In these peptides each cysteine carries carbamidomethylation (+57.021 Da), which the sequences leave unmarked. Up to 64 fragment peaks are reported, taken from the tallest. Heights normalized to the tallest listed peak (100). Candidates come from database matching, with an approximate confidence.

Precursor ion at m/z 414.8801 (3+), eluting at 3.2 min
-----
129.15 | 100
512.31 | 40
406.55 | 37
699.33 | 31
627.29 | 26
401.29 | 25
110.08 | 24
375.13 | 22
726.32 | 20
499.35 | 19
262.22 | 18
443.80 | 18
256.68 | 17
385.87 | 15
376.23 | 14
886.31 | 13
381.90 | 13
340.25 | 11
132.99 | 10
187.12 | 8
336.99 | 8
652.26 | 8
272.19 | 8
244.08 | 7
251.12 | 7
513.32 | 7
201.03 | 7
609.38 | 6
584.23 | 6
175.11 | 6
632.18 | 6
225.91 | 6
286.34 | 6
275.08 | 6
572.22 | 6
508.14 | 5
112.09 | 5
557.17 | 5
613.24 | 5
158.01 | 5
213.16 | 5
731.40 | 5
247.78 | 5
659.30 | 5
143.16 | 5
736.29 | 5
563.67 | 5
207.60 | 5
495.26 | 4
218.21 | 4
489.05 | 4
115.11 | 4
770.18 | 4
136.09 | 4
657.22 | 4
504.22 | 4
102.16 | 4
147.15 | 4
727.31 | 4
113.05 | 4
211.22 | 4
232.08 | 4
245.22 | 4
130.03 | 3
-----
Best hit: VKECVDHLSR
Certainty: confident
Close rivals: nothing close
Calculated mass: 1241.6187 Da
Precursor mass error: -0.1 ppm
Bonds covered: 8 of 9
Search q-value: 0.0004
Precursor neutral mass: 1241.618 Da
Peak assignments: 175.11 is y_1 | 262.22 is y_2 | 375.13 is y_3 | 512.31 is y_4 | 256.68 is y_4^2+ | 627.29 is y_5 | 726.32 is y_6 | 886.31 is y_7 | 443.80 is y_7^2+ | 572.22 is y_9^2+ | 381.90 is y_9^3+ | 731.40 is b_6 | 244.08 is y_2-H2O | 495.26 is y_4-NH3 | 340.25 is b_3-NH3 | 499.35 is y_8-H2O^2+ or b_4-H2O | 110.08 is imm. H | 513.32 is y_4 isotope | 727.31 is y_6 isotope

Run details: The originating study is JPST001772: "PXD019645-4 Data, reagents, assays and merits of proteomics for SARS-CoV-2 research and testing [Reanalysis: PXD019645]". Spectral libraries for DIA and PRM assays of viral proteins were also generated. Proteins were cut into peptides with trypsin. For these measurements the instrument was Orbitrap Fusion Lumos. Fragment tolerance: 0.5 m/z.